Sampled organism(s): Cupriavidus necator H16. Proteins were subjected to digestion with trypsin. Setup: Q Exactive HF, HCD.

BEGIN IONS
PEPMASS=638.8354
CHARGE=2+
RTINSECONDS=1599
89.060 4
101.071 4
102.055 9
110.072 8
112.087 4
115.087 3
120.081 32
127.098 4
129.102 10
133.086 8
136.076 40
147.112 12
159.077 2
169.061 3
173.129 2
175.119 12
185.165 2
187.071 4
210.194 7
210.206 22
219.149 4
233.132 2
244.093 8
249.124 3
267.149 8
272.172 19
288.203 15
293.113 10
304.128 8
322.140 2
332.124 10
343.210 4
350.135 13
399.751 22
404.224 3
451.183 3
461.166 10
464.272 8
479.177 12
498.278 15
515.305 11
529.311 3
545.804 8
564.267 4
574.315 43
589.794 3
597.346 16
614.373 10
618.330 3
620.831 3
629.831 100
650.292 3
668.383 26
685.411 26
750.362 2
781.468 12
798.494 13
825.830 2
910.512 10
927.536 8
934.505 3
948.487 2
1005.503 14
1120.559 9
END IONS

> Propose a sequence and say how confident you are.
#1 EGYELAVSRPR - secure, 99%

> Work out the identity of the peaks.
102.055: a1, 112.087: R-NH3 immonium, 136.076: Y immonium, 159.077: a2, 169.061: b2-H2O, 175.119: y1, 187.071: b2, 272.172: y2, 293.113: int YE, 322.140: a3, 332.124: b3-H2O, 343.210: y6^2, 350.135: b3, 399.751: y7^2, 451.183: a4, 461.166: b4-H2O, 464.272: y8^2, 479.177: b4, 498.278: y4-NH3, 515.305: y4, 545.804: y9^2, 574.315: y10^2, 597.346: y5-NH3, 614.373: y5, 629.831: prec-H2O^2, 668.383: y6-NH3, 685.411: y6, 781.468: y7-NH3, 798.494: y7, 910.512: y8-NH3, 927.536: y8, 1005.503: b9

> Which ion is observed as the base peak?
It is prec-H2O^2 at m/z 629.831: the whole peptide after loss of water.